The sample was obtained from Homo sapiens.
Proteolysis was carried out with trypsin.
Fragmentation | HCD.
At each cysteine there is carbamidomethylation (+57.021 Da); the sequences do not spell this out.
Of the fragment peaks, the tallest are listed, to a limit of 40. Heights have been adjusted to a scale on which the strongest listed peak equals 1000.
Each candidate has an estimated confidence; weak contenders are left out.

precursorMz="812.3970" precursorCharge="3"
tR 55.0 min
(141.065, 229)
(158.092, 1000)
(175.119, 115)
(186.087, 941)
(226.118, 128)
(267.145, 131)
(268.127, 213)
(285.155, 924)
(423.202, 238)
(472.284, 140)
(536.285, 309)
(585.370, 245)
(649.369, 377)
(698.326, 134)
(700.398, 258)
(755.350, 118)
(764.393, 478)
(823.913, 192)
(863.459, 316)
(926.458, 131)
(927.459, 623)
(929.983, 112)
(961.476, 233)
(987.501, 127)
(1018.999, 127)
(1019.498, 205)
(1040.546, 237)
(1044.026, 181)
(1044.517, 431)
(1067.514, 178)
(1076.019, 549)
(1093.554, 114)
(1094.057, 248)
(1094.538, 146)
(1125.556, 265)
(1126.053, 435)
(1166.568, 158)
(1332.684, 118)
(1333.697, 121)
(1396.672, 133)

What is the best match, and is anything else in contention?
- NAVNDAGFHLNNQLYDIITM[Oxidation]R: very high

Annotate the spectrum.
158.09 a2, 186.09 b2, 285.16 b3, 927.46 y7, 1076.02 y18++, 764.39 y6, 1126.05 y19++ M+1, 649.37 y5, 863.46 y7-CH4SO, 536.29 y4, 1125.56 y19++, 700.40 y6-CH4SO, 1094.06 y19-CH4SO++ M+1, 585.37 y5-CH4SO, 423.20 y3, 1040.55 y8, 961.48 y16++, 268.13 b3-NH3, 1019.50 y17++ M+1, 823.91 y13++, 1067.51 y18-NH3++, 472.28 y4-CH4SO, 698.33 b13++, 1396.67 y11, 267.15 b3-H2O, 1019.00 y17++, 1333.70 y11-CH4SO M+1, 1332.68 y11-CH4SO, 175.12 y1, 1093.55 y19-CH4SO++

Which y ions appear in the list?
y1, y3, y4, y5, y6, y7, y8, y11, y13, y16, y17, y18 and y19.

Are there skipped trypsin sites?
No, none.